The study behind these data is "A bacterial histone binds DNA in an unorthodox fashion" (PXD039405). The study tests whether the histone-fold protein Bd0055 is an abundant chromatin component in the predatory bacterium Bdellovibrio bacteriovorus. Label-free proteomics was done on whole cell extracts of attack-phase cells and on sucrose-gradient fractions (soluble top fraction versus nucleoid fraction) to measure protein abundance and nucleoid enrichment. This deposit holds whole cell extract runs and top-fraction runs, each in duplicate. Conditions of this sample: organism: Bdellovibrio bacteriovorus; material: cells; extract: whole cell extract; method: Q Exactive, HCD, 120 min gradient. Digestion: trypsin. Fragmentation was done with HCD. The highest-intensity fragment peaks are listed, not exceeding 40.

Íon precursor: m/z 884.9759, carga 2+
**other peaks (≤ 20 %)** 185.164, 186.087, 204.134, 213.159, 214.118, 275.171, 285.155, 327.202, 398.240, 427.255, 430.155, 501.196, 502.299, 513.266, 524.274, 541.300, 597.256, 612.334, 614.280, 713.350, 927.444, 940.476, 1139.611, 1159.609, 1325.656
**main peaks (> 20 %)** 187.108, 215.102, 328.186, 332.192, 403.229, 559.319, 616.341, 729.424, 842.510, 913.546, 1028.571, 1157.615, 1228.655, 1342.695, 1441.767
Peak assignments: 616.341 (y8), 328.186 (b3), 215.102 (b2), 729.424 (y9), 1342.695 (y15), 403.229 (y5), 1157.615 (y13), 1028.571 (y12), 187.108 (a2), 1228.655 (y14), 332.192 (y4), 842.510 (y10), 913.546 (y11), 1441.767 (y16), 559.319 (y7), 427.255 (b4), 204.134 (y2), 612.334 (b6), 327.202 (IVN internal), 185.164 (VI-CO internal), 502.299 (y6), 430.155 (NAED internal), 214.118 (VN internal), 285.155 (VNA internal), 398.240 (IVNA internal), 213.159 (VI internal), 927.444 (b9), 524.274 (b5-NH3), 186.087 (NA internal), 1139.611 (y13-H2O), 275.171 (y3), 541.300 (b5)
Possible peptides:
1. DVIVNAEDAIIGGVAGAGK, very strong
Calculated mass: 1767.9367 Da; From protein: Acyl-coenzyme A dehydrogenase (Bd2174, Q6ML47); Precursor neutral mass: 1767.937 Da; Order taken from the database: D1-V2, G18-K19